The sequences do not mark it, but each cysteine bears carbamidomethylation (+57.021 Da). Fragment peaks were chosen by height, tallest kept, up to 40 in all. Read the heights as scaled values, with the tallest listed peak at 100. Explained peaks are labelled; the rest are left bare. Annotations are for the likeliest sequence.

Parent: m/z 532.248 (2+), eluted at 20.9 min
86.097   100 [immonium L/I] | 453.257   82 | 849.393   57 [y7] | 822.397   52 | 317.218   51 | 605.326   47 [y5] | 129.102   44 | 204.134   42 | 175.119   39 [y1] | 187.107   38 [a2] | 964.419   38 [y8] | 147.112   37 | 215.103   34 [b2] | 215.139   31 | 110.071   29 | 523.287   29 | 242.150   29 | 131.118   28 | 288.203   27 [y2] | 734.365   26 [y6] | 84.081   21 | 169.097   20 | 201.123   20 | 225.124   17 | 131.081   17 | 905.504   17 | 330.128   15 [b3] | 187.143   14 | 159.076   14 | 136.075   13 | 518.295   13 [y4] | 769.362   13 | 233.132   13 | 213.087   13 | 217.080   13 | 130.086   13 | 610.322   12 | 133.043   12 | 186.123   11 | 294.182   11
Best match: VDDESTEIR
P(correct): 99%
Formula: C42H70N12O20
Monoisotopic mass: 1062.4829 Da
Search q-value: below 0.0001
From protein: Alanine--tRNA ligase (A0A7M7QGL2)
Residues: 553-561
Residues whose order the peaks leave open: T6-E7

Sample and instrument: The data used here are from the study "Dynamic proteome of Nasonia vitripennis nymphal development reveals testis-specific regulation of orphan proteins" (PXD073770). The sample originates from Nasonia vitripennis. Enzyme: trypsin. The instrument was Q Exactive HF.